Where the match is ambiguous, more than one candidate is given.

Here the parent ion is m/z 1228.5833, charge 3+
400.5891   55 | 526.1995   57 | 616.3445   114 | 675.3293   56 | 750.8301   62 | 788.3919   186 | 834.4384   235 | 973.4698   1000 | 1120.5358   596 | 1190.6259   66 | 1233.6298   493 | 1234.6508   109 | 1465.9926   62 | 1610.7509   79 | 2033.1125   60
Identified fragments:
616.3445 → y6
788.3919 → y8
834.4384 → b7
973.4698 → y10
1120.5358 → y11
1233.6298 → y12
ID: YVNDKTIPDTETISDSFFDYVLFGQGDAEAVAR 60%; else anything else 40%
Neutral mass: 3682.728 Da

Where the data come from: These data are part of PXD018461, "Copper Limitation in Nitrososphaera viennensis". The sample comes from Nitrososphaera viennensis EN76. Enzyme: trypsin. Analysis was carried out on Q Exactive Plus. Fragment peaks have been charge-reduced to 1+ wherever their charge could be determined.